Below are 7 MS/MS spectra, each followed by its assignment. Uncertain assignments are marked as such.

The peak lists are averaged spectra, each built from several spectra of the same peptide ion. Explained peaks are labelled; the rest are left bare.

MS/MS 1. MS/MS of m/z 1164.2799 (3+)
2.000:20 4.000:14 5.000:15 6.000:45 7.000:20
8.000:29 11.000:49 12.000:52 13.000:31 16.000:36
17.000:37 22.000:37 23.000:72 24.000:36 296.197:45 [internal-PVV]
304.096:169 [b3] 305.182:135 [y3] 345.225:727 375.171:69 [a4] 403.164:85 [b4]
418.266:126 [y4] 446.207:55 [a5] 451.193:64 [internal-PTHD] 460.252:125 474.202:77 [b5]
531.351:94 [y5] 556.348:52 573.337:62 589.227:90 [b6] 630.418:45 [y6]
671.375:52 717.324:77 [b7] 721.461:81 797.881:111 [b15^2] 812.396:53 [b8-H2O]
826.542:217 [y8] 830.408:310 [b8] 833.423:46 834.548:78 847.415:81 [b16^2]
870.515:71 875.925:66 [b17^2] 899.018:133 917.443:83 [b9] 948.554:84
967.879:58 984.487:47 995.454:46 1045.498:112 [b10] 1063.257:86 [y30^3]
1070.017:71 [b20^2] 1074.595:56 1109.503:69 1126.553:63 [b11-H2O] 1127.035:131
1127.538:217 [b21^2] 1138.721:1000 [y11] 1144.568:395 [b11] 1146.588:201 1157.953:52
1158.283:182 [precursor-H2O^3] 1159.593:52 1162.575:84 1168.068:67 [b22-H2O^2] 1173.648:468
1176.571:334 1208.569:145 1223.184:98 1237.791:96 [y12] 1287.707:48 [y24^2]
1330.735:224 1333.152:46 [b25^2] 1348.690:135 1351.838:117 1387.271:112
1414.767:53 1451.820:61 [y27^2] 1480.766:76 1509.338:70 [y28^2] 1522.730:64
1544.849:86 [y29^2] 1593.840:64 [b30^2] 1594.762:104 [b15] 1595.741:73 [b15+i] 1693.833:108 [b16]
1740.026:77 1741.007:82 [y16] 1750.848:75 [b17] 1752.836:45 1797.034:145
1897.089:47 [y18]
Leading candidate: GMDVADKISQVPTHDVGPYQN(deam)VPSKPVVILSAK, confident
From protein: Peptidyl-prolyl cis-trans isomerase A (ppiA, P0AFL3)
Location: 155-187
Protein's organism: Escherichia coli
Order taken from the database: G1-D3, P12-D15, P18-Q20, P23-K25, P26-V27, S31-K33

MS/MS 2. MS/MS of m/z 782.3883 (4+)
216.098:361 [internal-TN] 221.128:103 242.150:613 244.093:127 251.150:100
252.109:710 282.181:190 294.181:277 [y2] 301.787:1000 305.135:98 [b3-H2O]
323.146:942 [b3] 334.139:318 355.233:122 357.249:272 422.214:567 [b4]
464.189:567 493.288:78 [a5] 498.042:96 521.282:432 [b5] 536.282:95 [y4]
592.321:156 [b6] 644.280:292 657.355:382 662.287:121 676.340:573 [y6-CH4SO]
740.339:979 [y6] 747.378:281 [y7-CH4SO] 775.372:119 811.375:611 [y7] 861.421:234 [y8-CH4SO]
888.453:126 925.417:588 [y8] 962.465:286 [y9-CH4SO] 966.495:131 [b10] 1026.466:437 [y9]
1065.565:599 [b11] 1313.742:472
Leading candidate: GHQVVASSSLVPHN(deam)DPTLLFTNAGM(ox)NQFK, fairly confident
From protein: Alanine--tRNA ligase (alaS, P00957)
Location: 20-48
Protein's organism: Escherichia coli
Order taken from the database: G1-Q3, S7-L10, P12-F20, G24-M25, N26-Q27, F28-K29

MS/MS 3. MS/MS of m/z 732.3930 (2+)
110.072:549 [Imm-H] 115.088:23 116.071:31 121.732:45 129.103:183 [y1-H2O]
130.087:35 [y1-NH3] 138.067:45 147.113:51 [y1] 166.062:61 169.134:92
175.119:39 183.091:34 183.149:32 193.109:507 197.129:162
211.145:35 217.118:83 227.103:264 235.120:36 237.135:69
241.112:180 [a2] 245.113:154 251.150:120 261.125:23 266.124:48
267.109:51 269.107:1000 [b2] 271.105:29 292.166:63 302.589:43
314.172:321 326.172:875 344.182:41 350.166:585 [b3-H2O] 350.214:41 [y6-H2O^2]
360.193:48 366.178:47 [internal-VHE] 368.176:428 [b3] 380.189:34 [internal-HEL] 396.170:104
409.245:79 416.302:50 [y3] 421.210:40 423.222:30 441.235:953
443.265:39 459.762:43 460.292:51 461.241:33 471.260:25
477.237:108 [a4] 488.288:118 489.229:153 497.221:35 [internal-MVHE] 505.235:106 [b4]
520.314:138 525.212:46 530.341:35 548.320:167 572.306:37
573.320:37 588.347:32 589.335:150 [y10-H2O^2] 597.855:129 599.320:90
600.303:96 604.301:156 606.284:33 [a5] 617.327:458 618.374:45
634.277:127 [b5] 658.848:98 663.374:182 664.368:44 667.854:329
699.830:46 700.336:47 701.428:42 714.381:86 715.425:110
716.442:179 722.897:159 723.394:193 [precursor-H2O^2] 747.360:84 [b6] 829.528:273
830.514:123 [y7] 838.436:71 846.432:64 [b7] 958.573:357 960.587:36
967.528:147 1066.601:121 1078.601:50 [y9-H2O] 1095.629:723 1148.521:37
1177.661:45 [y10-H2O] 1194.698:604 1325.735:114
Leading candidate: HMVHELVSN(deam)LRK, confident
From protein: Triosephosphate isomerase (tpiA, P0A858)
Location: 17-28
Protein's organism: Escherichia coli
Order taken from the database: H1-M2, S8-N9, L10-R11

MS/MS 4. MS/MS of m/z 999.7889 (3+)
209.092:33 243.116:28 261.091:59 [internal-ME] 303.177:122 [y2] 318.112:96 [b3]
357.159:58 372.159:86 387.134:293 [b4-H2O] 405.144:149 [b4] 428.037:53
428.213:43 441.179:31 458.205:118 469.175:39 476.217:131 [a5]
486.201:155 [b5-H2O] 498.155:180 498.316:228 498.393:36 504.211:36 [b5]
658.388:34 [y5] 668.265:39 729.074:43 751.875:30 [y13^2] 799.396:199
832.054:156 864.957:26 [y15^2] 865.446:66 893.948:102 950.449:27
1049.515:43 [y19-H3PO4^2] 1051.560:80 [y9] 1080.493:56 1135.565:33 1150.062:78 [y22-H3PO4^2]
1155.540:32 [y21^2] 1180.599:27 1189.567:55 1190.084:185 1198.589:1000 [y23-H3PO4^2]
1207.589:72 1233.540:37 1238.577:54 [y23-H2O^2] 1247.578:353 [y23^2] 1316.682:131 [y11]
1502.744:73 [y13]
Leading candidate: GMESVPSGGGS(ph)QDIIADHQGHQAIIEQR, fairly confident
From protein: Protein TraG (traG, P33790)
Location: 820-847
Protein's organism: Escherichia coli
Order taken from the database: G1-E3, P6-S7, G8-D13, A16-D17, H18-Q19, G20-A23, I24-E26, Q27-R28

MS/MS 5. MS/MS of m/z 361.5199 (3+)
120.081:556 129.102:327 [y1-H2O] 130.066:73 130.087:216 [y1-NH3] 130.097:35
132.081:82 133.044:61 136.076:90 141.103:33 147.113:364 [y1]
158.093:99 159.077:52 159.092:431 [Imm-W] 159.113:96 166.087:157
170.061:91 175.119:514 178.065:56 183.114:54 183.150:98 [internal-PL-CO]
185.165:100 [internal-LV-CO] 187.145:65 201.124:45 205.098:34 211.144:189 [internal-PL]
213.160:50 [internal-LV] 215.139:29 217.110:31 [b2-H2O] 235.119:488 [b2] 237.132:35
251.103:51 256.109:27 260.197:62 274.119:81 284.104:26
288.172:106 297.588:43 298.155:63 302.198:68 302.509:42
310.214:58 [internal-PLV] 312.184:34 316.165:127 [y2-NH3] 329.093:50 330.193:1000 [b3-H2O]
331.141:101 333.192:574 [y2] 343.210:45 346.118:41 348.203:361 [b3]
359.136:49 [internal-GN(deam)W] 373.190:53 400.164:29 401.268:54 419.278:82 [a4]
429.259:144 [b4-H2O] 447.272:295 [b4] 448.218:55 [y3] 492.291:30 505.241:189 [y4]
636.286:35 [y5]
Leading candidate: HPLVMGN(deam)WK, confident
From protein: Triosephosphate isomerase (tpiA, P0A858)
Location: 3-11
Protein's organism: Escherichia coli
Order taken from the database: H1-P2

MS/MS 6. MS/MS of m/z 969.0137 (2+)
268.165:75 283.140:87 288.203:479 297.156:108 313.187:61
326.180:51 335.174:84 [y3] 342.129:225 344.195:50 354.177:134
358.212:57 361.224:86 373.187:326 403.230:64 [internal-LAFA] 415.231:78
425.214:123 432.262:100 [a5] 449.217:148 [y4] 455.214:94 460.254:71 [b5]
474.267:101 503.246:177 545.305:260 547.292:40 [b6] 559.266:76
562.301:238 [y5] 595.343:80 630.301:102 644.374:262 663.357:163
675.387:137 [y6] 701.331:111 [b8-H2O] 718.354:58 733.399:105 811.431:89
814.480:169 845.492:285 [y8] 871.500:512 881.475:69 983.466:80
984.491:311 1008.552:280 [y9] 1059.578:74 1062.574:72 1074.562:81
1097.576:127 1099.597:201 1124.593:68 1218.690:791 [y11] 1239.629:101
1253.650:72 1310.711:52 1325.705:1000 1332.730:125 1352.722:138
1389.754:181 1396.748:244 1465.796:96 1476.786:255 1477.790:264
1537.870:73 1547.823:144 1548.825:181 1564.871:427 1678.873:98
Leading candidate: GLAFASGN(deam)PIYGLILNGMK, confident
From protein: Fatty acid metabolism regulator protein (fadR, P0A8V6)
Location: 151-169
Protein's organism: Escherichia coli
Order taken from the database: G1-A5, G7-N8, P9-I10, G12-L13, G17-K19

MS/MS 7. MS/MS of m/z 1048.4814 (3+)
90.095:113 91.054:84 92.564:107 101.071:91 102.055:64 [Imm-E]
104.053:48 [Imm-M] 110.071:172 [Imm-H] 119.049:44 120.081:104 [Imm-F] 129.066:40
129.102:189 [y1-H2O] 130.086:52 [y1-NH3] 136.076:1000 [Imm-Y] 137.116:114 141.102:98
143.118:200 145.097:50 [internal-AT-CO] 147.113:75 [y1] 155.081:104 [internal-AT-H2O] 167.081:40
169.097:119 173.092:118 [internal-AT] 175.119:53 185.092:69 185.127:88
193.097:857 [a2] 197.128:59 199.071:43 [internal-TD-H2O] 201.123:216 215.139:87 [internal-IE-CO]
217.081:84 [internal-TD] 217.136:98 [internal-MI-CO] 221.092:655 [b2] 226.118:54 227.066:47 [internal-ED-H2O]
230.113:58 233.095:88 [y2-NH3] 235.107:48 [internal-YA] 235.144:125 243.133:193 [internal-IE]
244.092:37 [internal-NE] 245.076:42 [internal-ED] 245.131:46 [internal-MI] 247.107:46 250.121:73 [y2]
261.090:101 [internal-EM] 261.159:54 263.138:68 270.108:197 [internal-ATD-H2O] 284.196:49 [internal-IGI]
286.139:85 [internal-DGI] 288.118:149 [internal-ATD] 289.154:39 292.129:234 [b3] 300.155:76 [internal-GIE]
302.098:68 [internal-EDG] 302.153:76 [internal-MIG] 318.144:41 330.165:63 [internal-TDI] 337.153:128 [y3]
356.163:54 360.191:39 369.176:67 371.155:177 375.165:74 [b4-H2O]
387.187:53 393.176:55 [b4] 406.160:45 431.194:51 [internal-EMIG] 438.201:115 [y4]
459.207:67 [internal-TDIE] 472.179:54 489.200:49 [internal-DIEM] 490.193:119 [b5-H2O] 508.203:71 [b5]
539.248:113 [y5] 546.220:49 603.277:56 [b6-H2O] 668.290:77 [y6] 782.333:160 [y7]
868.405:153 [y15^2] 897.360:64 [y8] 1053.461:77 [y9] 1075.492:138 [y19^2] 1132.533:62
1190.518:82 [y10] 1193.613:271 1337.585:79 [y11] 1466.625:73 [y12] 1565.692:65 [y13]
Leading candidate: GYATDIEMIGIEDGIVEFHRN(deam)NETTSCK, leaning; GYATDIEMIGIEDGIVEFHRNN(deam)ETTSCK, doubtful
The peaks do not settle the modification site.
From protein: Metal-binding protein ZinT (zinT, P76344)
Location: 100-127
Protein's organism: Escherichia coli

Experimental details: The biological source of the sample is Escherichia coli. Precursor fragmentation: HCD.